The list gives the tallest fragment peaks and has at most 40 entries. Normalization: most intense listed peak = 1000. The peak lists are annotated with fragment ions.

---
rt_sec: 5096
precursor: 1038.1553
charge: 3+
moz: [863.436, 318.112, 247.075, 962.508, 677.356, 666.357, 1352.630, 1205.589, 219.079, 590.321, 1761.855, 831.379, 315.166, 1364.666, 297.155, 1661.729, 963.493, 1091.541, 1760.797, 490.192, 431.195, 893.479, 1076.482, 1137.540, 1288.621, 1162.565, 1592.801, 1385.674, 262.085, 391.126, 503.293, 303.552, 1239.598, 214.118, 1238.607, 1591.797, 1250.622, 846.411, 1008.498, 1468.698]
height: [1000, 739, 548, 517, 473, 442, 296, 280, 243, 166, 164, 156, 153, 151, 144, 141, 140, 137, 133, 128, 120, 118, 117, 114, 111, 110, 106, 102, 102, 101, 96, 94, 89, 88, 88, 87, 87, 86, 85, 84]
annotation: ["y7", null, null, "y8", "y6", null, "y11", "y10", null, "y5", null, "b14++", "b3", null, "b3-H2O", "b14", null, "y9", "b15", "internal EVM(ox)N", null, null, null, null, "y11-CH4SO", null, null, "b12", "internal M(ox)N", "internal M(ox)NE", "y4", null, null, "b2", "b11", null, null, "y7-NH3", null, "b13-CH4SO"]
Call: VNTLSQELHSEFM(ox)EVM(ox)NEVWSSSQIR
Match confidence: 90%
Formula: C132H206N36O47S2
Theoretical neutral mass: 3111.4278 Da
Order not fixed by the main ion series: V1-N2, L4-E11, M13-E14, S23-R26

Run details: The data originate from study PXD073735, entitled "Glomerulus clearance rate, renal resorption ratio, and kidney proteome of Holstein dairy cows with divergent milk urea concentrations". Species of origin: Bos taurus. Experimental condition: strain: German Holstein; material: kidney cortex and medulla; medium: total mixed ration, 15% crude protein. The sample was digested using trypsin. Instrument: Q Exactive HF.